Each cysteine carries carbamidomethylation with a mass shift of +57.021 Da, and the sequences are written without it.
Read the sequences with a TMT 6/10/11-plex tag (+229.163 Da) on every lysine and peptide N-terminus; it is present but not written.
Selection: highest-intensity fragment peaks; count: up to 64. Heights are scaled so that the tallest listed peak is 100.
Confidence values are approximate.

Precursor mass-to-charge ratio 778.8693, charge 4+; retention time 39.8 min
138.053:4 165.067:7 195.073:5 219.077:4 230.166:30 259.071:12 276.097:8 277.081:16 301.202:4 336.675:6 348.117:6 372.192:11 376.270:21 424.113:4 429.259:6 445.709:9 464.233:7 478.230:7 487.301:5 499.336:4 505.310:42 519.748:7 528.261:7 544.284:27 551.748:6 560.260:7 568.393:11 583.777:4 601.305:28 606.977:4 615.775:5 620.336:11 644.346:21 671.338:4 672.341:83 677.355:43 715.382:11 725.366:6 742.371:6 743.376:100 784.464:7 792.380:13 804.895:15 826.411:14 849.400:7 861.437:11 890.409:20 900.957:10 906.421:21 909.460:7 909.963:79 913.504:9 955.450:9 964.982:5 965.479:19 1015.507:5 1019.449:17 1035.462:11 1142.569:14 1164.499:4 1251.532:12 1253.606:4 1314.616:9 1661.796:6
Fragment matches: [(376.270, "y1"), (505.310, "y2"), (620.336, "y3"), (677.355, "y4"), (792.380, "y5"), (849.400, "y6"), (906.421, "y7"), (1035.462, "y8"), (1164.499, "y9"), (1251.532, "y10"), (804.895, "y11^2"), (861.437, "y12^2"), (909.963, "y13^2"), (606.977, "y13^3"), (301.202, "b1"), (429.259, "b2"), (544.284, "b3"), (601.305, "b4"), (672.341, "b5"), (743.376, "b6"), (890.409, "b7"), (1019.449, "b8"), (487.301, "y2-H2O"), (900.957, "y13-H2O^2"), (964.982, "y14-H2O^2"), (965.479, "y14-NH3^2"), (725.366, "b6-H2O"), (826.411, "b7-CH4SO"), (955.450, "b8-CH4SO"), (644.346, "a5"), (715.382, "a6"), (219.077, "int AM[Oxidation]"), (259.071, "int M[Oxidation]E-H2O"), (276.097, "int M[Oxidation]Q"), (277.081, "int M[Oxidation]E"), (348.117, "int AM[Oxidation]E"), (424.113, "int M[Oxidation]EM[Oxidation]"), (568.393, "int PLK"), (784.464, "int PLKSE"), (913.504, "int PLKSEE"), (230.166, "whole tag")]
Suggested sequence: AQDGAAM[Oxidation]EM[Oxidation]QPLKSEEGGDGDEK (99%)
Formula: C119[13C]12H213N30[15N]3O49S2
Monoisotopic mass: 3111.4945 Da
Error: -14.9 ppm
Explained intensity: 84%
Bonds covered: 21 of 22
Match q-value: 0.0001
Species: Mus musculus
Residues whose order the peaks leave open: M9-Q10

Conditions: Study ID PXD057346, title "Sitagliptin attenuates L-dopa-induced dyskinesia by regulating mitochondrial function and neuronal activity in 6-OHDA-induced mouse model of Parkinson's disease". The biological material was derived from Mus musculus. The sample: run type: fraction series; material: striatum; mixed conditions: vehicle + L-dopa and sitagliptin + L-dopa; fraction: fraction 01. Enzymatic digestion was performed using trypsin. These are HCD spectra acquired on Orbitrap Exploris 240.